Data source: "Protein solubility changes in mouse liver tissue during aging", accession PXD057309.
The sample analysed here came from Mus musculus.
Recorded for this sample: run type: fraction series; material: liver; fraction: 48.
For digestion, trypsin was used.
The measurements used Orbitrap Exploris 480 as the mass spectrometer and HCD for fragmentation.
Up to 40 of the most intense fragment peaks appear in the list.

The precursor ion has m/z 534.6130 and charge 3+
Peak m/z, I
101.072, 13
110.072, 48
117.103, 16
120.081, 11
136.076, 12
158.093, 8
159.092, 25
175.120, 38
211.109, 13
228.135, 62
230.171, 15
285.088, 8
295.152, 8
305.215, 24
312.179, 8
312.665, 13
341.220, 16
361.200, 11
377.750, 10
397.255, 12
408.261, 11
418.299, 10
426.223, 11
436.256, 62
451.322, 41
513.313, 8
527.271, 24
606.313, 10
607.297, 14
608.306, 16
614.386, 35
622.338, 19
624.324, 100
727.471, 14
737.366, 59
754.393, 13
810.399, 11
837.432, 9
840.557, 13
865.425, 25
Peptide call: (tmtpro)-MWDQLPTNHR
Estimated confidence: secure
Modifications: a TMTpro tag on the N-terminus | Formula: C64[13C]7H109N19[15N]2O19S | Precursor mass error: +4.2 ppm | Matched intensity: 60% | Bonds covered: 9 of 9 | Organism: Mus musculus | Precursor neutral mass: 1600.817 Da | Order not fixed by the main ion series: none
Peak assignments: [(101.072, "immonium Q"), (110.072, "immonium H"), (158.093, "y1-NH3"), (159.092, "immonium W"), (175.120, "y1"), (295.152, "y2-NH3"), (305.215, "tag ion"), (312.179, "y2"), (312.665, "y5++"), (408.261, "a1"), (426.223, "y3"), (436.256, "b1"), (527.271, "y4"), (606.313, "y5-H2O"), (607.297, "y5-NH3"), (622.338, "b2"), (624.324, "y5"), (737.366, "b3"), (837.432, "a4"), (865.425, "b4")]